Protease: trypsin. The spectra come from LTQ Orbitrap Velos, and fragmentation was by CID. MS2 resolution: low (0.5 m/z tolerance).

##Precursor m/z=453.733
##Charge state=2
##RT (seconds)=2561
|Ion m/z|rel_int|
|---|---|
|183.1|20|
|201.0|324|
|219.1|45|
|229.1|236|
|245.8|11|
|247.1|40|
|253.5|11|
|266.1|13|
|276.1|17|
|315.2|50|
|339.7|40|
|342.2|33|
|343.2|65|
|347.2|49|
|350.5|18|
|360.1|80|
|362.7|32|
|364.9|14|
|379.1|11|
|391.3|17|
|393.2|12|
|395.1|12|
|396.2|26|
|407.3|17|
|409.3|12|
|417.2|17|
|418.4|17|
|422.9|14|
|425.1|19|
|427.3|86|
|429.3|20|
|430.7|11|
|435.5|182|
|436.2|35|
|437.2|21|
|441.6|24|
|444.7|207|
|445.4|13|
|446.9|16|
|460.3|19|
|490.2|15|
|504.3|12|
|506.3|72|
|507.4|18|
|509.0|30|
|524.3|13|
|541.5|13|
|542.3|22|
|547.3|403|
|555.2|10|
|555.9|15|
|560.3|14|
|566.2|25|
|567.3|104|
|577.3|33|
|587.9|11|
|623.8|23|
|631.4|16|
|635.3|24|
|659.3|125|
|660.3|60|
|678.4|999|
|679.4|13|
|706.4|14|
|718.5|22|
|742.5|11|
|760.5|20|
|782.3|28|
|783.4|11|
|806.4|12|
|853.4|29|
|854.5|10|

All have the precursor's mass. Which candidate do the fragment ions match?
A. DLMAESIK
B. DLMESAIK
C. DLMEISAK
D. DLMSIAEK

Option D. Matches (b and y ions) = 10 for A, 8 for B, 8 for C and 13 for D.

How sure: 99%
Matched peaks: 678.4 = y(6) | 547.3 = y(5) | 201.0 = a(2) | 229.1 = b(2) | 444.7 = parent-18^2+ | 360.1 = b(3) | 347.2 = y(3) | 339.7 = y(6)^2+ | 342.2 = b(3)-18 | 396.2 = y(7)^2+ | 542.3 = b(5)-18 | 679.4 = y(6) 13C